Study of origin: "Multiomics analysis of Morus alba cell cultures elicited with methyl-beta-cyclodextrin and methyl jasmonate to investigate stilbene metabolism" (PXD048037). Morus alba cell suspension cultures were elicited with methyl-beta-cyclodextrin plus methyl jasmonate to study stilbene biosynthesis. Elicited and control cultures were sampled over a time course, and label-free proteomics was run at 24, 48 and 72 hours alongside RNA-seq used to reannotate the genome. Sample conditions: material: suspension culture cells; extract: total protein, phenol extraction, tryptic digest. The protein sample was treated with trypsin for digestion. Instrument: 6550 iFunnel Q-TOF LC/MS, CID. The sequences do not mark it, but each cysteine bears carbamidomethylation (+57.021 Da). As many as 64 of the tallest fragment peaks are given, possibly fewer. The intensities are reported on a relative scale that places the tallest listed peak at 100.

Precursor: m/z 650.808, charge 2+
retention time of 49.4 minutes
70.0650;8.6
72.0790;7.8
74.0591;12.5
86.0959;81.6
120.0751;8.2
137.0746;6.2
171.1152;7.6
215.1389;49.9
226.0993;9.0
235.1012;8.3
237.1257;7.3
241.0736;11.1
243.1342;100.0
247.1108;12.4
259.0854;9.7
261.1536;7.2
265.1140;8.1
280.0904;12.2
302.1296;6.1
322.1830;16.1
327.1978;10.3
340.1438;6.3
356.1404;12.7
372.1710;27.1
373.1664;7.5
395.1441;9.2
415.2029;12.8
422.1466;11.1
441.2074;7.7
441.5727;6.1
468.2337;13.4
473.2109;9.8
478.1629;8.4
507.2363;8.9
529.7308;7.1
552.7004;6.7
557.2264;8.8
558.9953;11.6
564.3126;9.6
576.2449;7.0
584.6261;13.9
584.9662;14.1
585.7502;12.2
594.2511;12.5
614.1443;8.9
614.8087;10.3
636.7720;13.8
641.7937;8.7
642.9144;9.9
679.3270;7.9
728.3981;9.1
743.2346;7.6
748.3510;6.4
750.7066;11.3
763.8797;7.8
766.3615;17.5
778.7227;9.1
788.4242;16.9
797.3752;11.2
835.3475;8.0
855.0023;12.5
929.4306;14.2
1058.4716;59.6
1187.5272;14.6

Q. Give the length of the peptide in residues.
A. Its length is 10 residues.

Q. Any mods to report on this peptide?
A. None.

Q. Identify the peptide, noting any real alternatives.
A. IEEYSDEIFR 99%

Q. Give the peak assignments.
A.
mz,ion
86.0959,immonium L/I
215.1389,a2
243.1342,b2
322.1830,y2
372.1710,b3
529.7308,y8^2
564.3126,y4
585.7502,y9-NH3^2
594.2511,y9^2
641.7937,precursor-H2O^2
679.3270,y5
748.3510,y6-H2O
766.3615,y6
929.4306,y7
1058.4716,y8
1187.5272,y9